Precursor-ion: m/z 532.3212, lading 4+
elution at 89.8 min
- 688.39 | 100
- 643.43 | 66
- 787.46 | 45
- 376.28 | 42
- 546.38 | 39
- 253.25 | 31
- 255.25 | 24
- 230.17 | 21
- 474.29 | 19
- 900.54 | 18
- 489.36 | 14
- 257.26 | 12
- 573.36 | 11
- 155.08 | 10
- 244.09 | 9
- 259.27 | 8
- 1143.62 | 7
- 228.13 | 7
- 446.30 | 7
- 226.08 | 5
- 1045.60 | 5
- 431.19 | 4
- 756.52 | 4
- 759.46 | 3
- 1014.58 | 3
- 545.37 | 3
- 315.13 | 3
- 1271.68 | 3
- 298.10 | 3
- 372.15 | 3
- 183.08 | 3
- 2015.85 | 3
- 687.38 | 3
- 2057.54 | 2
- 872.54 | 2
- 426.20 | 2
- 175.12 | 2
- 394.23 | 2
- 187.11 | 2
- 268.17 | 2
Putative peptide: [TMT6plex]-PFVDVLNEAGVLPGIK[TMT6plex]
Confidence: 0.99
Alternatives: -
Mods: a TMT 6/10/11-plex tag on the N-terminus and a TMT 6/10/11-plex tag on K16; Monoisotopic mass: 2125.2553 Da; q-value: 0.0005; Measured neutral mass: 2125.256 Da; Residues the ladder does not order: P1-F2, A9-G10
Peaks accounted for:
- 688.39 | 100 <b4>
- 643.43 | 66 <y4>
- 787.46 | 45 <b5>
- 376.28 | 42 <y1>
- 546.38 | 39 <y3>
- 253.25 | 31 <?>
- 255.25 | 24 <?>
- 230.17 | 21 <whole tag>
- 474.29 | 19 <b2>
- 900.54 | 18 <b6>
- 489.36 | 14 <y2>
- 257.26 | 12 <?>
- 573.36 | 11 <b3>
- 155.08 | 10 <internal-PG>
- 244.09 | 9 <internal-NE>
- 259.27 | 8 <?>
- 1143.62 | 7 <b8>
- 228.13 | 7 <internal-LN>
- 446.30 | 7 <a2>
- 226.08 | 5 <internal-NE-18>
- 1045.60 | 5 <?>
- 431.19 | 4 <?>
- 756.52 | 4 <y5>
- 759.46 | 3 <a5>
- 1014.58 | 3 <b7>
- 545.37 | 3 <a3>
- 315.13 | 3 <internal-NEA>
- 1271.68 | 3 <b10>
- 298.10 | 3 <?>
- 372.15 | 3 <internal-NEAG>
- 183.08 | 3 <?>
- 2015.85 | 3 <?>
- 687.38 | 3 <?>
- 2057.54 | 2 <?>
- 872.54 | 2 <a6>
- 426.20 | 2 <?>
- 175.12 | 2 <?>
- 394.23 | 2 <?>
- 187.11 | 2 <?>
- 268.17 | 2 <internal-LPG>

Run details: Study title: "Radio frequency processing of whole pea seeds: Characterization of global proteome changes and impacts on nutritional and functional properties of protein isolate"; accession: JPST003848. The analysed material came from Lathyrus oleraceus subsp. oleraceus. Conditions of this sample: material: seed protein isolate. The sample was digested using trypsin. The peptides were measured on Q Exactive.